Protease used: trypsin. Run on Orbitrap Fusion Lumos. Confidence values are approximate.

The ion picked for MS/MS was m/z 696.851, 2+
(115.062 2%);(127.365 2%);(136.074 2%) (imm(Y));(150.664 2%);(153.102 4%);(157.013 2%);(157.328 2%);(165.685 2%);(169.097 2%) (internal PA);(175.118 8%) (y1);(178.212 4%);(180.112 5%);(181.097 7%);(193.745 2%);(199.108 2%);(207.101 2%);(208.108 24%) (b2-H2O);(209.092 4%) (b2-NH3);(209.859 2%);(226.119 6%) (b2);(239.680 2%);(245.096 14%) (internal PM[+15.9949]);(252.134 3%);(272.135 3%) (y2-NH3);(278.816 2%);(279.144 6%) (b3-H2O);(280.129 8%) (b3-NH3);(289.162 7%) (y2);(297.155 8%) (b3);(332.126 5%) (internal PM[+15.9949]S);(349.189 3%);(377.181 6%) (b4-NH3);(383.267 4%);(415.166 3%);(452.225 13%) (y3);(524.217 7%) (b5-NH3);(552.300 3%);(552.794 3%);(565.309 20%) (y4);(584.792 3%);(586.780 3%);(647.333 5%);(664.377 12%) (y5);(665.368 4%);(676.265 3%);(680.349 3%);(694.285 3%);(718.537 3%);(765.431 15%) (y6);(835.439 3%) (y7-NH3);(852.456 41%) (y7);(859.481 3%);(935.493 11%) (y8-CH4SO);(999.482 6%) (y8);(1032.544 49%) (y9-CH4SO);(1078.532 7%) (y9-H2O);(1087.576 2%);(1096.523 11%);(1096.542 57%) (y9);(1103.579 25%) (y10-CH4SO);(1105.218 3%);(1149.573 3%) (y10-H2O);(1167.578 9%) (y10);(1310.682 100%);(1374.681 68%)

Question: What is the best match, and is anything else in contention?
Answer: QPAPM[+15.9949]STVLYNR
Confidence in the match: confident

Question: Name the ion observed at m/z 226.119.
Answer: m/z 226.119: b2, the first 2 residues (QP), charge 1+.

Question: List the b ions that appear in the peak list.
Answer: b2 and b3.

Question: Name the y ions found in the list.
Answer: y1, y2, y3, y4, y5, y6, y7, y8, y9 and y10.

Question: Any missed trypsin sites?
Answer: No.